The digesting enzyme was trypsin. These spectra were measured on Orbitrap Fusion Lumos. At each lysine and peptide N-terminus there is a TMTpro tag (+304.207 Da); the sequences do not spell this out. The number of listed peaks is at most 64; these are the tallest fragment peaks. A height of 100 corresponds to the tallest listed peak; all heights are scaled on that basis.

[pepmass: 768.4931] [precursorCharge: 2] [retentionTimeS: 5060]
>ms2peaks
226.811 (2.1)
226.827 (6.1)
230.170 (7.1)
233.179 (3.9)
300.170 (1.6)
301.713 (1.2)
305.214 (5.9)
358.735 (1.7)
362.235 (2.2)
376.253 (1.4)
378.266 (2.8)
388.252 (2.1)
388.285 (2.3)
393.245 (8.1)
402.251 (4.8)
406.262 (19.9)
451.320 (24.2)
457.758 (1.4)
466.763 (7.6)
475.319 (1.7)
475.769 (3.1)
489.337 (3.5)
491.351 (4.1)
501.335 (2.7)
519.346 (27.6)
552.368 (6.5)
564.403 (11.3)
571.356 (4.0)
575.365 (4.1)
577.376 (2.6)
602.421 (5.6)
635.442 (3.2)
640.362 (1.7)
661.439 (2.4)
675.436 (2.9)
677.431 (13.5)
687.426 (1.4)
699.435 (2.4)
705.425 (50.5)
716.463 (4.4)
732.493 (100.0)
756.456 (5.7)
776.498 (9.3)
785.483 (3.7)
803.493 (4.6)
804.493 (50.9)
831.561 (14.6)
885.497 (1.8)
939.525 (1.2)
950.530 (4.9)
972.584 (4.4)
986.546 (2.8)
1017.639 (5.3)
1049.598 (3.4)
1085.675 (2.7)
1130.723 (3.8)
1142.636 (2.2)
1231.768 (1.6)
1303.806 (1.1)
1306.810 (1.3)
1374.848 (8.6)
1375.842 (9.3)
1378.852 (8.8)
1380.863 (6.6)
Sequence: TLWVPALK [0.99]
Monoisotopic mass: 1534.9732 Da
Mass error: -1.0 ppm
Backbone bonds with an ion: 7 of 7
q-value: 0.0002
Residues whose order the peaks leave open: none
Fragment annotation:
* 300.17 = LW internal
* 305.21 = cleaved tag
* 378.27 = a1
* 406.26 = b1
* 451.32 = y1
* 491.35 = a2
* 501.34 = b2-H2O
* 519.35 = b2
* 564.40 = y2
* 635.44 = y3
* 677.43 = a3
* 705.43 = b3
* 732.49 = y4
* 776.50 = a4
* 804.49 = b4
* 831.56 = y5
* 972.58 = b6
* 1017.64 = y6
* 1085.68 = b7
* 1130.72 = y7
Another precursor seems to contribute: ALLNSM[+15.9949]VIGVTEGFTK (3+), giving b2 489.34, y2 552.37, b3 602.42, y3 699.44, b4 716.46, y4 756.46, b5 803.49, y5 885.50, b6 950.53, y6 986.55, b7 1049.60, y8 1142.64